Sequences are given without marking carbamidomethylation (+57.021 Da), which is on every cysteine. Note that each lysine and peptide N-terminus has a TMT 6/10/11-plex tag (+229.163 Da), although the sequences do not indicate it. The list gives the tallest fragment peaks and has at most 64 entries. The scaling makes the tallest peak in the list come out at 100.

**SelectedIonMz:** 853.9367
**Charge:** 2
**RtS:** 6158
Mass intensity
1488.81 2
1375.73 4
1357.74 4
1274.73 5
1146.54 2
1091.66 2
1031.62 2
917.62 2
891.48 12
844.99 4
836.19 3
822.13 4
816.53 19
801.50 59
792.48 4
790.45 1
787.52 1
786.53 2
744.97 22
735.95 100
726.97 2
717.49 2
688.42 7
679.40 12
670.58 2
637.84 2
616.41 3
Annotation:
m/z 790.45: y8
m/z 891.48: y9
m/z 1091.66: y11
m/z 616.41: b4
m/z 717.49: b5
m/z 816.53: b6
m/z 917.62: b7
m/z 1031.62: b8
m/z 1146.54: b9
m/z 1274.73: b11
m/z 1375.73: b12
m/z 1488.81: b13
m/z 1357.74: b12-H2O
m/z 844.99: parent-H2O²⁺
Rank 1: DGDVTVTNDGATILS - 99%
Chemical formula: C68[13C]4H120N17[15N]O29 | Precursor mass error: +0.9 ppm | Bonds covered: 9 of 14 | Protein match: T-complex protein 1 subunit epsilon (CCT5, P48643) | Position in protein: 65-79 | Protein's organism: Homo sapiens | Termini: one end was not made by the enzyme | Order taken from the database: D1-V4, G10-A11, L14-S15

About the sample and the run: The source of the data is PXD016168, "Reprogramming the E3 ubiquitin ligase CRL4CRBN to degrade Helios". The sample under study is from Homo sapiens. Sample details: run type: fraction series; strain: Jurkat; material: cells; health: T-cell acute lymphoblastic leukemia cell line; time: 4 hours; tmt channels: vehicle (DMSO) x3, ALV1 1 µM, ALV2 1 µM; fraction: 14. Protease: trypsin. MS/MS on Orbitrap Fusion Lumos, fragmentation by CID. Low-resolution MS/MS; allow 0.5 m/z on fragment masses.